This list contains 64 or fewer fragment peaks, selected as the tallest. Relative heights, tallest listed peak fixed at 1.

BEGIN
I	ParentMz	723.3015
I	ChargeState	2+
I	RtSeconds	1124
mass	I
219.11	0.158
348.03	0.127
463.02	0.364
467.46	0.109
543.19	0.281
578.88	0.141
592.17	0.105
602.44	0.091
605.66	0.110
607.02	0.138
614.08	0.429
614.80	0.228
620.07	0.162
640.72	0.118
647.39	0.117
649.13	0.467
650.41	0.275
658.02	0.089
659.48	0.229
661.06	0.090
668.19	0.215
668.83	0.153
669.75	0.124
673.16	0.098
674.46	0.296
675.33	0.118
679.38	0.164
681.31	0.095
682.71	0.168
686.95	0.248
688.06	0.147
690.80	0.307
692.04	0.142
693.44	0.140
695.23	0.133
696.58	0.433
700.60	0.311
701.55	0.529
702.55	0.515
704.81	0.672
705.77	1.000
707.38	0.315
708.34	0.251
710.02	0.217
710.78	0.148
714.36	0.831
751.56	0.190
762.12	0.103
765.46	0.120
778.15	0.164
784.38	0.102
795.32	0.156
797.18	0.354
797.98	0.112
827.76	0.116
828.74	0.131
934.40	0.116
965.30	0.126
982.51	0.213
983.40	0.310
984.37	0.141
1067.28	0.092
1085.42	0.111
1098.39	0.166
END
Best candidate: FAAAC(+47.98)REGEDNSK [90%]
Calculated monoisotopic mass: 1444.5889 Da
Precursor error: -0.3 ppm
Matched intensity: 32%
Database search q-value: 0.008
Measured neutral mass: 1444.588 Da
Stretches of unproven order: F1-A2, N11-K13
Peak assignments: 219.11 = b2, 348.03 = y3, 463.02 = y4, 543.19 = y9²⁺, 592.17 = y5, 614.08 = y11²⁺, 649.13 = y6, 668.19 = b6, 714.36 = parent-H2O²⁺, 778.15 = y7, 797.18 = b7, 797.98 = b7+i, 934.40 = y8, 965.30 = b9-H2O, 983.40 = b9, 984.37 = b9+i, 1067.28 = y9-H2O, 1085.42 = y9, 1098.39 = b10

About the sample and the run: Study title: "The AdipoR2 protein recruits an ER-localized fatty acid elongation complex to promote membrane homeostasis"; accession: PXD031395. The study's record names Caenorhabditis elegans and Homo sapiens. Recorded for this sample: material: whole worms; extract: anti-HA immunoprecipitate; method: Orbitrap Fusion, CID ion trap. The sample was digested using trypsin. Tandem mass spectra were obtained by CID. Expect fragment mass errors of up to 0.5 m/z.